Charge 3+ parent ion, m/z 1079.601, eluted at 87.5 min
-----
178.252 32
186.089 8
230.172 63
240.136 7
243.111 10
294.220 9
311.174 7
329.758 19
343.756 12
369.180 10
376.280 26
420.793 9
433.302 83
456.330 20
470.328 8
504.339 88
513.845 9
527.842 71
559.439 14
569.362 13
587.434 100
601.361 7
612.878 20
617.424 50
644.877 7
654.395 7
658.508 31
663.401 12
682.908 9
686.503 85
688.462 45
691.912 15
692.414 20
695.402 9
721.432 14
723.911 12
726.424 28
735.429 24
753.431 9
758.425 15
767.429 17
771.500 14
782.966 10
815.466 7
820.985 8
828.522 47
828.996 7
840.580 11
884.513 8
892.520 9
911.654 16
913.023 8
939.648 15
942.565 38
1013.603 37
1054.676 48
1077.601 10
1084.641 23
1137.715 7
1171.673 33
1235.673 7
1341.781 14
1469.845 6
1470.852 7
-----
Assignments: {"376.280": "y1 +K(+229.16)", "433.302": "y2 +G", "504.339": "y3 +A", "617.424": "y4 +L", "688.462": "y5 +A", "892.520": "y7 +GM(+15.99)", "1077.601": "y9 +AN", "1235.673": "y11 +SA", "587.434": "b1 +(+229.16)-K(+229.16)", "294.220": "b1^2+", "686.503": "b2 +V", "343.756": "b2^2+", "840.580": "b4 +PG", "420.793": "b4^2+", "939.648": "b5 +V", "470.328": "b5^2+", "1054.676": "b6 +D", "527.842": "b6^2+", "601.361": "b7^2+ +M(+15.99)", "644.877": "b8^2+ +S", "695.402": "b9^2+ +T", "723.911": "b10^2+ +G", "767.429": "b11^2+ +S", "771.500": "y6-64", "828.522": "y7-64", "942.565": "y8-64", "1013.603": "y9-64", "1084.641": "y10-64", "1171.673": "y11-64", "1341.781": "y13-64", "1469.845": "y14-64", "1137.715": "b7-64", "758.425": "b11-18^2+", "559.439": "a1", "658.508": "a2", "911.654": "a5", "186.089": "internal GQ", "243.111": "internal GQG", "369.180": "internal PGVD", "230.172": "intact tag", "1470.852": "y14-64 isotope"}
Candidate sequences:
1) (+229.16)-K(+229.16)VPGVDM(+15.99)STGSLGQGLSAANGM(+15.99)ALAGK(+229.16) (prob. 98%)
Chemical formula: C129[13C]12H241N34[15N]3O44S2 | Calculated mass: 3235.7513 Da | Cleavages seen: 18 of 26 | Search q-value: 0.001 | From protein: Transketolase domain protein (Dhaf_4745, B8FYY8) | Location: 107-133 | Protein's organism: Desulfitobacterium hafniense

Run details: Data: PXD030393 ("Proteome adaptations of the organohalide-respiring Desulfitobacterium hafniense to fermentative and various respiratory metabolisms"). Sample from Desulfitobacterium hafniense DCB-2. Sample conditions: strain: DCB-2; material: cells; extract: OFF-Gel peptide fraction; fraction: 11. Proteolytic enzyme: trypsin. MS2 spectra: HCD, acquired on Orbitrap Fusion Lumos.